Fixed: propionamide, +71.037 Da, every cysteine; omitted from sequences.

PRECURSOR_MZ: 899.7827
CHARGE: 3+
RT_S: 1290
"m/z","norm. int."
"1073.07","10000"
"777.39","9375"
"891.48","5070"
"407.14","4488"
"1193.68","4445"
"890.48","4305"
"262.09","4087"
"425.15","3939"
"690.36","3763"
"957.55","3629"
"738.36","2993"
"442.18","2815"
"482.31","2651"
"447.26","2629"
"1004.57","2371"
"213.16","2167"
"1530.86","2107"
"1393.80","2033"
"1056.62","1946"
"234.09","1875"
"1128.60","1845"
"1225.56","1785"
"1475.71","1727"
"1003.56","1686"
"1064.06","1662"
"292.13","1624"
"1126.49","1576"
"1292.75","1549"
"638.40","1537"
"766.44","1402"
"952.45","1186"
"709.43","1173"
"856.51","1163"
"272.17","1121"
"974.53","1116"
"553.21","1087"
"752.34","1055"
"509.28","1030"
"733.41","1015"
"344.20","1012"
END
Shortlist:
#1 CSYQPTMEGVHTVHVTFAGVPIPR	0.99
Modified residues: only the fixed ones | Formula: C120H185N33O34S2 | Calculated mass: 2696.3203 Da | Mass error: +2.2 ppm | Share of listed intensity explained: 50% | Bond coverage: 14 of 23 | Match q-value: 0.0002
Peak identities: 234.09 = a2, 262.09 = b2, 272.17 = y2, 292.13 = int(YQ), 407.14 = b3-H2O, 425.15 = b3, 482.31 = y4, 553.21 = b4, 638.40 = y6, 709.43 = y7, 856.51 = y8, 957.55 = y9, 1056.62 = y10, 1064.06 = y20-H2O 2+, 1073.07 = y20 2+, 1193.68 = y11, 1292.75 = y12, 1393.80 = y13, 1530.86 = y14

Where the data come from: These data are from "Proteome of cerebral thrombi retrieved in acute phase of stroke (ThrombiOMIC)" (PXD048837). Species sampled: Homo sapiens. The sample: material: cerebral thrombus; clinical group: acute ischemic stroke with large vessel occlusion; treatment: mechanical thrombectomy; extract: gel portion 130-40 kDa, in-gel tryptic digest. The digestion used trypsin. The mass spectrometer used was Q Exactive, with HCD as the fragmentation method.